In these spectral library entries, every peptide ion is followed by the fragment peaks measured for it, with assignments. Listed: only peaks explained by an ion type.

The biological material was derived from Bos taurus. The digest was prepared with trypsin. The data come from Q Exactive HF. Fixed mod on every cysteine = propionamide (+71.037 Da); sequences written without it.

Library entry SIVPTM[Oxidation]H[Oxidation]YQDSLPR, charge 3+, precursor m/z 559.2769
136.076 ... 23 (imm Y)
173.128 ... 100 (a2)
175.119 ... 18 (y1)
201.123 ... 79 (b2)
272.173 ... 13 (y2)
472.287 ... 18 (y4)
516.241 ... 8 (y8++)
627.308 ... 11 (b6-H2O)
640.288 ... 7 (y10++)
656.814 ... 18 (y11-CH4SO++)
679.810 ... 9 (y11-H2O++)
680.303 ... 8 (y11-NH3++)
688.817 ... 26 (y11++)
715.371 ... 9 (y6)
738.359 ... 8 (y12++)
878.427 ... 11 (y7)
1031.480 ... 8 (y8)
Certainty: probable

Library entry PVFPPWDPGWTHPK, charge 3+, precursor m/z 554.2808
120.081 ... 100 (imm F)
129.102 ... 37 (y1-H2O)
130.086 ... 15 (y1-NH3)
147.113 ... 30 (y1)
159.091 ... 36 (imm W)
169.134 ... 19 (a2)
197.128 ... 26 (b2)
244.165 ... 66 (y2)
344.194 ... 14 (b3)
411.716 ... 39 (y7++)
441.247 ... 20 (b4)
496.216 ... 51 (internal-PPWD)
538.299 ... 14 (b5)
579.264 ... 21 (internal-PGWTH)
659.326 ... 18 (y11++)
668.349 ... 14 (y5)
725.370 ... 22 (y6)
822.416 ... 30 (y7)
Certainty: confident